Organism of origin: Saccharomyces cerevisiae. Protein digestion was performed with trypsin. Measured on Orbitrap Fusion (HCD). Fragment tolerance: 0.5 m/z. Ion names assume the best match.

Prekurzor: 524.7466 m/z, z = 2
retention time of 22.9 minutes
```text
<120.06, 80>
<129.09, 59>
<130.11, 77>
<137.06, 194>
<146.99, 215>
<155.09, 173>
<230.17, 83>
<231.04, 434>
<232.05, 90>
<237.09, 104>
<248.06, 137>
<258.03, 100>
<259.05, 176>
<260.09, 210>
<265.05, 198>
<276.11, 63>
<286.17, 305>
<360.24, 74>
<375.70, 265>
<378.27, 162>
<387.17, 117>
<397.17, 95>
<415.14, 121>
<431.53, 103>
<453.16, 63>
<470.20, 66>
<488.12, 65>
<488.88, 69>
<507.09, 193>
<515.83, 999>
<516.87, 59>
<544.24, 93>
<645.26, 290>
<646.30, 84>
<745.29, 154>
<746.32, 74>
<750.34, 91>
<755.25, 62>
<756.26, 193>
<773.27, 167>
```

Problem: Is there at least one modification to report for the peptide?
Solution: Yep: a heavy SILAC label on K8.

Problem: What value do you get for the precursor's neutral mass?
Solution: Computed: 1047.479 Da. Method: (m/z − 1.00728) × 2.

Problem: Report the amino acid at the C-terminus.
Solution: K = lysine.

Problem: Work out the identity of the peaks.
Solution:
ion	m/z
y1	155.09
y2	286.17
y3	415.14
y4	544.24
y5	645.26
y6	773.27
b2	276.11
y1-H2O	137.06
y3-H2O	397.17
y6-H2O	755.25
y6-NH3	756.26
y6-H2O 2+	378.27
b2-H2O	258.03
b2-NH3	259.05
b3-NH3	387.17
b4-NH3	488.12
b6-H2O	745.29
a2	248.06
prec-H2O 2+	515.83
imm(F)	120.06
y5 isotope	646.30

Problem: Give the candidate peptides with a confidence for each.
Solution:
1. QFQTEEMK[Label:13C(6)15N(2)] (0.99)

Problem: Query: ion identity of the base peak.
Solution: The peak at m/z 515.83 is the ion prec-H2O 2+, which here means the whole peptide after loss of water.

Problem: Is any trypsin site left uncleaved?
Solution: Missed cleavages: none.